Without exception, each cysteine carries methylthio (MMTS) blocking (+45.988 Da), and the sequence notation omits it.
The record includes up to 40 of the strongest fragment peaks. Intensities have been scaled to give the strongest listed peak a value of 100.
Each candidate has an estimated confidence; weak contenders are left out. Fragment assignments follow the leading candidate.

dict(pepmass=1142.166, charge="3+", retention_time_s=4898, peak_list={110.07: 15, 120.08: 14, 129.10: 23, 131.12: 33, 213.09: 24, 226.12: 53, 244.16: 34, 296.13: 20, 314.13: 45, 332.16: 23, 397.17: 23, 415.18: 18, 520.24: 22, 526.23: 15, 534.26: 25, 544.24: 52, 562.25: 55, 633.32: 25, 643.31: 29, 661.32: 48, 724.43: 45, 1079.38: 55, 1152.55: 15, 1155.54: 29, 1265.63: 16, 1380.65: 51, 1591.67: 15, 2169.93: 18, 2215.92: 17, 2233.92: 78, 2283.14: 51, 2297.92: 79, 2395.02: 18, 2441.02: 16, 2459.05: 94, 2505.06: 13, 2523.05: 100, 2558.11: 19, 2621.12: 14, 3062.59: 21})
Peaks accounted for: -
Candidate sequences: no peptide assigned
Neutral mass: 3423.476 Da

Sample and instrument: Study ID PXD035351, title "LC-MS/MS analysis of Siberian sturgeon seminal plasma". Source organism: Acipenser baerii. Sample conditions: material: seminal plasma; treatment: LH-RH injection. enzyme=trypsin. Mass spectrometer used: Orbitrap Exploris 480.